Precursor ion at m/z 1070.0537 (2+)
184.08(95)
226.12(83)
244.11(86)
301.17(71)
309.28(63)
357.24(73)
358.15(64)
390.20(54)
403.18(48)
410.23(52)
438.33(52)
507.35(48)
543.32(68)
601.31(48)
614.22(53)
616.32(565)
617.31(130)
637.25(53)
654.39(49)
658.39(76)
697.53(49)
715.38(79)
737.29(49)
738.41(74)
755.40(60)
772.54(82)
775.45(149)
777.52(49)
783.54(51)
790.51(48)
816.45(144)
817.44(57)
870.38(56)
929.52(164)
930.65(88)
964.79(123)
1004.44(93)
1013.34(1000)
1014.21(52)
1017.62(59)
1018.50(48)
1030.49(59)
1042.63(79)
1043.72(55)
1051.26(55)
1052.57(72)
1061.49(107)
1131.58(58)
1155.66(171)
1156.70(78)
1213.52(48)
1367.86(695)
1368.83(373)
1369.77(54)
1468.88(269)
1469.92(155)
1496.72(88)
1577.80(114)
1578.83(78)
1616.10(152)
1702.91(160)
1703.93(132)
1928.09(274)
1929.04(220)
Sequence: NPPQSFTPDLIITVPETNR
Conf.: 99%
PTMs: none | Molecular formula: C95H151N25O31 | Explained intensity: 69% | Cleavages seen: 13 of 18 | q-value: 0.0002
Fragment annotation:
y3	390.20
y5	616.32
y6	715.38
y7	816.45
y8	929.52
y9	1042.63
y10	1155.66
y12	1367.86
y13	1468.88
y15	1702.91
y17	1928.09
y17 2+	964.79
y18 2+	1013.34
b3	309.28
b7	772.54
y6-H2O	697.53
b5-NH3	507.35
b6-NH3	654.39
b7-NH3	755.40
a2	184.08
y5 isotope	617.31
y7 isotope	817.44
y8 isotope	930.65
y9 isotope	1043.72
y10 isotope	1156.70
y12 isotope	1368.83
y13 isotope	1469.92
y15 isotope	1703.93
y17 isotope	1929.04

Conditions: Sample details: organism: enrichment culture (Acetobacterium wieringae and Comamonas sp.); material: cells; medium: H2/bicarbonate minimal medium; treatment: no isoprene; time: 10 days. Digest: trypsin. Spectra from Orbitrap Fusion Lumos, fragmentation method HCD. Fragment m/z values are accurate only to about 0.5.